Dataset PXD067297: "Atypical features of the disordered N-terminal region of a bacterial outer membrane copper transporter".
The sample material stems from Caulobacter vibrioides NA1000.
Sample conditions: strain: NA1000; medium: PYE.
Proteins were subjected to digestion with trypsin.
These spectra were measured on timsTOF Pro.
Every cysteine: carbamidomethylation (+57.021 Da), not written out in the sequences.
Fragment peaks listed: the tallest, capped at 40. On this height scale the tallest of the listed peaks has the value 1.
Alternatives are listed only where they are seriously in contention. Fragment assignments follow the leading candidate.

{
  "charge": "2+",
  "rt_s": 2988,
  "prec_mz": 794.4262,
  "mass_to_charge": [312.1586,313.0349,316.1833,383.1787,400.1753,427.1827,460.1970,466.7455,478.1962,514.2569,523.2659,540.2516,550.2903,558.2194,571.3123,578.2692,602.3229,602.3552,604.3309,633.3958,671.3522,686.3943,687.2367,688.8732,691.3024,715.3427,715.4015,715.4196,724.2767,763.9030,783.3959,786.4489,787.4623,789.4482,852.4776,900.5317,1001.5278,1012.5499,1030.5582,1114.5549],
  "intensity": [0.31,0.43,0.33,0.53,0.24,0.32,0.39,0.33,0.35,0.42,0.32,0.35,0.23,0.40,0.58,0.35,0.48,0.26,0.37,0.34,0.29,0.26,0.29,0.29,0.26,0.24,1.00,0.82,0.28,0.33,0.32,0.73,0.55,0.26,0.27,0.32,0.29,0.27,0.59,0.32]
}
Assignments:
  715.4015 y8+
  786.4489 y9+
  1030.5582 y11+
  602.3229 y7+
  427.1827 b4-H2O+
  312.1586 b3-H2O+
Shortlist:
1) ELSDLMLALGAQAGAK (prob. 90%)
Modified residues: none; Monoisotopic mass: 1586.8338 Da; Mass error: +2.6 ppm; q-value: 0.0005; Protein: DNA topoisomerase 4 subunit B (parE, O54479); Measured neutral mass: 1586.838 Da